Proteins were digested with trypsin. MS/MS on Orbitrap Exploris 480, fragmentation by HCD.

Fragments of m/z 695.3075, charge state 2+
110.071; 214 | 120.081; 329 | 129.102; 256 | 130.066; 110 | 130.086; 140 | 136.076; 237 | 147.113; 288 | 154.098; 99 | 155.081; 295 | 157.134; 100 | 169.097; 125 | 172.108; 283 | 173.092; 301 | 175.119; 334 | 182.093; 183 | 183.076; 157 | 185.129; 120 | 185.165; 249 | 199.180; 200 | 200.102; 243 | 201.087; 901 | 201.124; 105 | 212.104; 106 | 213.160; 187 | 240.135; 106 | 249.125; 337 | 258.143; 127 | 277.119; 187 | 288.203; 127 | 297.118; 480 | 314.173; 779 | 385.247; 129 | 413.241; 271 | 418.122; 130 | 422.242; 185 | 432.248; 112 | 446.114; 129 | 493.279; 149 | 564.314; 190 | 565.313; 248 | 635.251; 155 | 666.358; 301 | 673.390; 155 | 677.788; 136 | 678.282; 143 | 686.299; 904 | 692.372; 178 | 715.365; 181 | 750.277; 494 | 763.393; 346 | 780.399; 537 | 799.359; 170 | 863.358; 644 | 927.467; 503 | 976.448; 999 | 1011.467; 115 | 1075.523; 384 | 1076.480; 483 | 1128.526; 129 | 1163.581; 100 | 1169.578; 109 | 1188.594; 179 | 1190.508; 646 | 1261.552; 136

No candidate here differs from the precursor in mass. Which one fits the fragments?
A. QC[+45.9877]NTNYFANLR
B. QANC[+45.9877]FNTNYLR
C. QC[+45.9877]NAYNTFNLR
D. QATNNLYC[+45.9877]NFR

B
Matched b and y ions per candidate: 3 for A, 9 for B, 4 for C and 4 for D.

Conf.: 99%
Peak annotations:
120.081  immonium F
136.076  immonium Y
172.108  a(2)
175.119  y(1)
182.093  b(2)-H2O
183.076  b(2)-NH3
200.102  b(2)
288.203  y(2)
297.118  b(3)-NH3
446.114  b(4)-NH3
565.313  y(4)
666.358  y(5)
686.299  precursor-H2O(2+)
780.399  y(6)
927.467  y(7)
1190.508  y(9)
1261.552  y(10)